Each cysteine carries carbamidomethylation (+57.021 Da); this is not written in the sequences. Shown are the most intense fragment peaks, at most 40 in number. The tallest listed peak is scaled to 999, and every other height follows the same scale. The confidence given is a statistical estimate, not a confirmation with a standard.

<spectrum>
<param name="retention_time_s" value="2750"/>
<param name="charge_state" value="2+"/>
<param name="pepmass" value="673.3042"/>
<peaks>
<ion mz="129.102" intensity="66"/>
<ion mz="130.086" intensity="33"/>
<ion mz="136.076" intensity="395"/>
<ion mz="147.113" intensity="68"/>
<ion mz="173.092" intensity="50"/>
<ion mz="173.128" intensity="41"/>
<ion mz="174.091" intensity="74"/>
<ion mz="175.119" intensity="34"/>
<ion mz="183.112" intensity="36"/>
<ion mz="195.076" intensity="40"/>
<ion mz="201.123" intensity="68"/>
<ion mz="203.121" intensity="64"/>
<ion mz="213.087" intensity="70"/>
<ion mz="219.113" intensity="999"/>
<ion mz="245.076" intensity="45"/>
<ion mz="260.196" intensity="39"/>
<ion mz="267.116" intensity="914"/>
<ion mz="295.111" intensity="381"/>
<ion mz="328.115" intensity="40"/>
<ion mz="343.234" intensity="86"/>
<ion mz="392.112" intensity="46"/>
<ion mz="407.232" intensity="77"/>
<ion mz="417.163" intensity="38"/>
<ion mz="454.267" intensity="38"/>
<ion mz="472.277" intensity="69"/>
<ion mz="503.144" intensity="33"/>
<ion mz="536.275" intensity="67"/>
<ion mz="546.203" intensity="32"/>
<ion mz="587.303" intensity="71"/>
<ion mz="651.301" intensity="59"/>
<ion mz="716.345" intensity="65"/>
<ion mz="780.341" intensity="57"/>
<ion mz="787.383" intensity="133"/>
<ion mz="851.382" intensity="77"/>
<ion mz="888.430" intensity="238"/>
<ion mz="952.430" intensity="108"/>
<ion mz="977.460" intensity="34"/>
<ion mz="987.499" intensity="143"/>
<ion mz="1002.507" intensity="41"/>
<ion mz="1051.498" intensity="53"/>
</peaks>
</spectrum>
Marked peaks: y1 +K at 147.113; y2 +L at 260.196; y3 +M(ox) at 407.232; y4 +E at 536.275; y5 +D at 651.301; y6 +E at 780.341; y7 +A at 851.382; y8 +T at 952.430; y9 +V at 1051.498; b2 +YM at 295.111; y1-18 at 129.102; y1-17 at 130.086; y3-64 at 343.234; y4-64 at 472.277; y5-64 at 587.303; y6-64 at 716.345; y7-64 at 787.383; y8-64 at 888.430; y9-64 at 987.499; a2 at 267.116; internal TA at 173.092; internal VT-28 at 173.128; internal VT-18 at 183.112; internal VT at 201.123; internal ED at 245.076; internal DEM(ox) at 392.112; internal TAED at 417.163; Y immonium at 136.076
Call: YMVTAEDEM(ox)LK
How sure: confident
Mods: oxidation on M9
Monoisotopic mass: 1344.5941 Da
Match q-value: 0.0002
From protein: Cytoplasmic filament protein A (cfpA, Q73PF7)
Location: 90-100
Taxon: Treponema denticola
Residues whose order the peaks leave open: Y1-M2

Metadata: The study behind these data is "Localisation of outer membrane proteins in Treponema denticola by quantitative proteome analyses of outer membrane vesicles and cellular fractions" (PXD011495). The specimen is from Treponema denticola ATCC 35405. Sample conditions: strain: ATCC 35405. The proteins were cleaved with trypsin. Measured on Q Exactive.